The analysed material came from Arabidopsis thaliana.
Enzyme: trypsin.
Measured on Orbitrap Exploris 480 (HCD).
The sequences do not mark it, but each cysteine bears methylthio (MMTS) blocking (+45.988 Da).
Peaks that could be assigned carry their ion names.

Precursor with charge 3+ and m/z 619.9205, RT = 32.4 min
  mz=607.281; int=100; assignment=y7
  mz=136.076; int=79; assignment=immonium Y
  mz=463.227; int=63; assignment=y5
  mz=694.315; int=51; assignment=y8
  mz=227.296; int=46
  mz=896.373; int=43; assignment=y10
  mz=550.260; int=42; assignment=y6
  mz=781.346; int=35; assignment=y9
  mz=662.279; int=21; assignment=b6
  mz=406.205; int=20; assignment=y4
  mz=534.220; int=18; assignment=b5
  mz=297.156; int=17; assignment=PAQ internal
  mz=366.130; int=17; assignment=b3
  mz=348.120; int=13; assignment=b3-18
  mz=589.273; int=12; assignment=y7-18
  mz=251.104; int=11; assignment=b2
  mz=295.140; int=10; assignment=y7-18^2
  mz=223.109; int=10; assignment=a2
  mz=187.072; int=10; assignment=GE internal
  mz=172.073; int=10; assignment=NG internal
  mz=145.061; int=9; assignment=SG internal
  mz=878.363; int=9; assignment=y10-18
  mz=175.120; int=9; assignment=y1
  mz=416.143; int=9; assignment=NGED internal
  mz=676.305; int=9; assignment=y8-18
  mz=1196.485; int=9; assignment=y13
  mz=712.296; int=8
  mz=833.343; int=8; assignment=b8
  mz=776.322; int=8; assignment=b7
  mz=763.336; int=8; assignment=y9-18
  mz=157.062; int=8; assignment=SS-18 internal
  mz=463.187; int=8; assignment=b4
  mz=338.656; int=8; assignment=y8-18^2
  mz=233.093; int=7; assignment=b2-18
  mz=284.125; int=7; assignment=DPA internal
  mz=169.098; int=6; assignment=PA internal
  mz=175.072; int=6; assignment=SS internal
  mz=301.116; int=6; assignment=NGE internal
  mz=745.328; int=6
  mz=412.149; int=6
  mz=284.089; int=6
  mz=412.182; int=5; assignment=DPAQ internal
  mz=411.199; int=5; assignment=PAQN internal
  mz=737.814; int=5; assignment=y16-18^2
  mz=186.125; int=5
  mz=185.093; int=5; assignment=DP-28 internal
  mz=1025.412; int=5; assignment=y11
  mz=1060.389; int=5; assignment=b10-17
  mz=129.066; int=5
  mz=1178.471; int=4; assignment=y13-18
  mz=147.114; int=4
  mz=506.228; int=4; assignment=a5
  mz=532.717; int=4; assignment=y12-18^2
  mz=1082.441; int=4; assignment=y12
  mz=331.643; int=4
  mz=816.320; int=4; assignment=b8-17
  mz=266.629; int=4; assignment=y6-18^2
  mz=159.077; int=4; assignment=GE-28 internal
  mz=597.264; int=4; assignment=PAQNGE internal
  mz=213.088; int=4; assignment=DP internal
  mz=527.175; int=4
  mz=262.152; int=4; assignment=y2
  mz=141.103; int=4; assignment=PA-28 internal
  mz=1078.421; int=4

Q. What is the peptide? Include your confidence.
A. YSDPAQNGEDSSGSGGSSR
Certainty: high

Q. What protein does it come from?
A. Dynamin-2B (DRP2B, Q9LQ55), residues 882 to 900; number of other genes with the same peptide: 3.

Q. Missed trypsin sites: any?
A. None.

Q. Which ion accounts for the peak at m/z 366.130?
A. Ion: b3. m/z: 366.130. Corresponds to the first 3 residues (YSD), charge 1+.